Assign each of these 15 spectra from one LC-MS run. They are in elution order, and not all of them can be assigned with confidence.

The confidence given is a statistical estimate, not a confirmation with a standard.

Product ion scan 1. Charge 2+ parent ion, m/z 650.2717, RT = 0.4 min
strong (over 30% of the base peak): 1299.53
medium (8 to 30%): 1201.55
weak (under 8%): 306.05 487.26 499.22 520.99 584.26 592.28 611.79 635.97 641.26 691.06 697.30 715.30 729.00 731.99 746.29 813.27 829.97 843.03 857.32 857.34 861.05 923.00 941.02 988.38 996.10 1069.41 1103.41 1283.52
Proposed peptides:
1. SEDARSS[+79.9663]PSQR [unlikely, 35%]
2. S[+79.9663]EDARSSPSQR [unlikely, 10%]
3. SEDARS[+79.9663]SPSQR [unlikely, 5%]
Localization is not certain.
Explained peaks, assuming the first: y4 at 487.26, b7 at 813.27, b7-98 at 715.30, prec-18(2+) at 641.26, prec at 1299.53

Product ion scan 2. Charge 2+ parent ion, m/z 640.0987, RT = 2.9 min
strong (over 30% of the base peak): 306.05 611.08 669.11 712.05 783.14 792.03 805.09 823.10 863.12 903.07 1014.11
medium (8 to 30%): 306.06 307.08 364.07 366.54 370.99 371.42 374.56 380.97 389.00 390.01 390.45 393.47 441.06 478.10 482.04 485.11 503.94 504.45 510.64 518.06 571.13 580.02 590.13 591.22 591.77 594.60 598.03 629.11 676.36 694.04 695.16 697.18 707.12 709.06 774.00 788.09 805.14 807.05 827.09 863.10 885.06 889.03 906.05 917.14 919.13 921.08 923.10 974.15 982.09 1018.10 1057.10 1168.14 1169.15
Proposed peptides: unidentified

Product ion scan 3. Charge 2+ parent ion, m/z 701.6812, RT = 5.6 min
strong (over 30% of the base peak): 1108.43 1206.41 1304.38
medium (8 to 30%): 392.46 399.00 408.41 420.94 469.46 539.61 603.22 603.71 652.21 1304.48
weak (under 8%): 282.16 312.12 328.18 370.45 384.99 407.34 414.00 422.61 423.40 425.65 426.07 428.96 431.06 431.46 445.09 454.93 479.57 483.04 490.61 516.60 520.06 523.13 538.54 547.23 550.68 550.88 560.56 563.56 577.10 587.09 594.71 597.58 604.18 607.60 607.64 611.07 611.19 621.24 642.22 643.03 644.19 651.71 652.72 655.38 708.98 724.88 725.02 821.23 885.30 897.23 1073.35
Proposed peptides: unidentified

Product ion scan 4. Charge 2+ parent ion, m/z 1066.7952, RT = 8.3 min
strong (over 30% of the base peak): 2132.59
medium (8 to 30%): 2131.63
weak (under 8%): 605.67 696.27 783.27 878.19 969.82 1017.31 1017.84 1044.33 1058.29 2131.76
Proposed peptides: not identified

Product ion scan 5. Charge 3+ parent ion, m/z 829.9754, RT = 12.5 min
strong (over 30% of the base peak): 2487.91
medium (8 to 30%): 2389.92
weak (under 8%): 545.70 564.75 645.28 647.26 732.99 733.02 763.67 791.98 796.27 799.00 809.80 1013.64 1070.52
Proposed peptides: unknown

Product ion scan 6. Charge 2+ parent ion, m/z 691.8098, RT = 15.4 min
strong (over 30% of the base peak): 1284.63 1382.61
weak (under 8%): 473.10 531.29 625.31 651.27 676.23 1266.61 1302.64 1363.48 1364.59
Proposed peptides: no confident match

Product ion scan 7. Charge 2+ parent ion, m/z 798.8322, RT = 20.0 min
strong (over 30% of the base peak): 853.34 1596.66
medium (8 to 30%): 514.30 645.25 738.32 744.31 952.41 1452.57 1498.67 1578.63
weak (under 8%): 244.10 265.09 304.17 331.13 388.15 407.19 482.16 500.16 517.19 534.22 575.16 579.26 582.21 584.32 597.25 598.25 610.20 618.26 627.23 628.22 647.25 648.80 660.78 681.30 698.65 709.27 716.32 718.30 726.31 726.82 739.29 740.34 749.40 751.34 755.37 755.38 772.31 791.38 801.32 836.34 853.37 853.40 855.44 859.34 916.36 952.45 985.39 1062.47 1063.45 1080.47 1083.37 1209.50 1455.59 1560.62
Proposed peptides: no reliable match

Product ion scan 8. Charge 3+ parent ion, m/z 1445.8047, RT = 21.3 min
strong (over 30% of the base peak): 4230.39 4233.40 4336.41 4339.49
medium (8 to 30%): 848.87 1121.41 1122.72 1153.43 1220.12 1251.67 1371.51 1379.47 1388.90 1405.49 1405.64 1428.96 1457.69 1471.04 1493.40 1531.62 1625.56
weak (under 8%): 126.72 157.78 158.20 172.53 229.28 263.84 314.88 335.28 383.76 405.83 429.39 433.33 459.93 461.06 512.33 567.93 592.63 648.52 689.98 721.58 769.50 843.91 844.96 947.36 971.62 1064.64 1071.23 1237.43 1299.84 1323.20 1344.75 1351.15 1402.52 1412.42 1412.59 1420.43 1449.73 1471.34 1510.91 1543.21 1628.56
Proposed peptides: unidentified

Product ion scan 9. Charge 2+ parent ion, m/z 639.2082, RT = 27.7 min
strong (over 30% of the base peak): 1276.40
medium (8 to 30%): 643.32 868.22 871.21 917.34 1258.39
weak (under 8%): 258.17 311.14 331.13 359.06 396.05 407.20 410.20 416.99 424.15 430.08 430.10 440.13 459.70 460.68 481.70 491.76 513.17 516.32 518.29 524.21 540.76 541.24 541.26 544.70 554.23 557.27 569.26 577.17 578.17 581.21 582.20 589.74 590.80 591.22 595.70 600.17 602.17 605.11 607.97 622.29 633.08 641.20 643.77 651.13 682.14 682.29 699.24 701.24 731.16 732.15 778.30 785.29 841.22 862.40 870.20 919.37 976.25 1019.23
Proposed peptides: no confident match

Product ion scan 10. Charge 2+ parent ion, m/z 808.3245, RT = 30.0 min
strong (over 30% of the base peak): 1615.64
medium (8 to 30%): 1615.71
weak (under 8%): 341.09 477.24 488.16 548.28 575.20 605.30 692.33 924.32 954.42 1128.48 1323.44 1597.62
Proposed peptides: no peptide assigned

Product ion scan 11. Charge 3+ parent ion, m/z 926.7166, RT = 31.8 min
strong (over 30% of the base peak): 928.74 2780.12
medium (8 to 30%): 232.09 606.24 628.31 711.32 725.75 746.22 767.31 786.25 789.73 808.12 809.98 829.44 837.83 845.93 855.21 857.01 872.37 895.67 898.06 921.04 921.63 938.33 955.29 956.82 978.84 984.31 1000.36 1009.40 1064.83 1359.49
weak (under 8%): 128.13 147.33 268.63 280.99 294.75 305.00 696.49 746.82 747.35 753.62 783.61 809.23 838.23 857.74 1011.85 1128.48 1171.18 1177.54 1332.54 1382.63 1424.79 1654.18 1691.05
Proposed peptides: no confident match

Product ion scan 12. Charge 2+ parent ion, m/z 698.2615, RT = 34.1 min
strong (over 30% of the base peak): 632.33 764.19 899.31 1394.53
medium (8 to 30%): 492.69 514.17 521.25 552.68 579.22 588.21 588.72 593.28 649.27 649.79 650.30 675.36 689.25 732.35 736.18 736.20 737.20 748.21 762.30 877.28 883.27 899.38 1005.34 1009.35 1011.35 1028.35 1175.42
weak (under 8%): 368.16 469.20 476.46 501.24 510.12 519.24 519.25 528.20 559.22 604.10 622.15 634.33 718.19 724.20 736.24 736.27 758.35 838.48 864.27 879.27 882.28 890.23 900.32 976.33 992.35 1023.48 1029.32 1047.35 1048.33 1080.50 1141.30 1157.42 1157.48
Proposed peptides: no peptide assigned

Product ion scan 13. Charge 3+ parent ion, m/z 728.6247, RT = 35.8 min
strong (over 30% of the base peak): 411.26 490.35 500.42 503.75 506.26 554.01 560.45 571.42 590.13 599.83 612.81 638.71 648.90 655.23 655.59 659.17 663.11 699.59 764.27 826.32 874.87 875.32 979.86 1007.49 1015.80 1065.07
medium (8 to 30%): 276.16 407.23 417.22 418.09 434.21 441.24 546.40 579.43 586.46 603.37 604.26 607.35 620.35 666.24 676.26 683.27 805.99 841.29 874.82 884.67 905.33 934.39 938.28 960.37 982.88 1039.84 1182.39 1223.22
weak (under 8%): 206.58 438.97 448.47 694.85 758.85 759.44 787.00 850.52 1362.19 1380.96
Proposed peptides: no reliable match

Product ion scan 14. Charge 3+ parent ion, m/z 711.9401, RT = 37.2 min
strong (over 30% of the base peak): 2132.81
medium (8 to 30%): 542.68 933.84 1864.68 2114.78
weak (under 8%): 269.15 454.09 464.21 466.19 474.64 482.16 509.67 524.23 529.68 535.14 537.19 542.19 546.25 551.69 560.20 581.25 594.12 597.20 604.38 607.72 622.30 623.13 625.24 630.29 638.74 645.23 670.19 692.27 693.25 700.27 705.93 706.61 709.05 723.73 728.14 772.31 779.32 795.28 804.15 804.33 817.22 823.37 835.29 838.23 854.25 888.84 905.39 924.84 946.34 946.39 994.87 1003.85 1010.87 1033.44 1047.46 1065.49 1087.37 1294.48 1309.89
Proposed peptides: no confident match

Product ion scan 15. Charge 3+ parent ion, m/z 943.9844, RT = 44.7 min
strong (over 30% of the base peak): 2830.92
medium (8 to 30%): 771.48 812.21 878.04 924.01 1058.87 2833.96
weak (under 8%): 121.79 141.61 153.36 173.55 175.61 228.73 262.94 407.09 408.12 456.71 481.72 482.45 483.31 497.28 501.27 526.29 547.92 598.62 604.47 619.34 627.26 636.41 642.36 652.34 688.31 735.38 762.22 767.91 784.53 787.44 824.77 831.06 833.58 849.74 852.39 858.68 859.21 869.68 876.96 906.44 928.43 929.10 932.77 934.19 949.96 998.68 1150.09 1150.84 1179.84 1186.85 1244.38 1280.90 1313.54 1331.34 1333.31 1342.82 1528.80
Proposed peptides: none found

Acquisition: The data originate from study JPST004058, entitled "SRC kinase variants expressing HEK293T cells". The sample derives from Homo sapiens. Recorded for this sample: strain: HEK293T; material: cell lysate; extract: TiO2 phosphopeptide enrichment. Enzyme used for proteolysis: trypsin.